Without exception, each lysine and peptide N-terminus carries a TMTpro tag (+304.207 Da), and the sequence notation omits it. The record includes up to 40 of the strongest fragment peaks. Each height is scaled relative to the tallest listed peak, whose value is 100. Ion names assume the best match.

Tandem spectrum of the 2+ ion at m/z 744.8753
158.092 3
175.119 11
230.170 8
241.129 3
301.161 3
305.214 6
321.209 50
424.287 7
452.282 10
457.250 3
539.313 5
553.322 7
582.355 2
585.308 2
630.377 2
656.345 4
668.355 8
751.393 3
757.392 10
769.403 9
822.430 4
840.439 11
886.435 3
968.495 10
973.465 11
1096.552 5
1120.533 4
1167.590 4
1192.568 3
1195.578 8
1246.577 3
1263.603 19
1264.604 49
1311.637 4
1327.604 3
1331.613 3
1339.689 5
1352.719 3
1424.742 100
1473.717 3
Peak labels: 158.092 -> y1-NH3 | 175.119 -> y1 | 305.214 -> tag ion | 424.287 -> a1 | 452.282 -> b1 | 457.250 -> y4-CH4SO | 539.313 -> b2 | 585.308 -> y5-CH4SO | 656.345 -> y6-CH4SO | 668.355 -> b3 | 751.393 -> b4-H2O | 757.392 -> y7-CH4SO | 769.403 -> b4 | 822.430 -> b5-H2O | 840.439 -> b5 | 886.435 -> y8-CH4SO | 968.495 -> b6 | 973.465 -> y9-CH4SO | 1096.552 -> b7 | 1167.590 -> b8
Match: FSETAQQAM[Oxidation]R (confidence 0.99)
Precursor error: -0.2 ppm; Share of listed intensity explained: 31%; Cleavages seen: 9 of 9; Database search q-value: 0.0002; Source protein: Lysosomal alpha-glucosidase (Gaa, P70699); Protein positions: 687-696; Protein's organism: Mus musculus; Neutral mass: 1487.736 Da; Stretches of unproven order: none

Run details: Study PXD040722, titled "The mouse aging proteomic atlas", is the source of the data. The sample was prepared from Mus musculus. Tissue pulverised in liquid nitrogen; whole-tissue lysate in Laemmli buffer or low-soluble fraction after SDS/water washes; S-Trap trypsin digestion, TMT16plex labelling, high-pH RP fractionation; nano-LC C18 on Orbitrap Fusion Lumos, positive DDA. Recorded for this sample: strain: C57BL/6J; genotype: wild type; mixed in run: ages 6, 15, 24 and 30 months. The proteins were cleaved with trypsin. Data were collected on Orbitrap Fusion Lumos.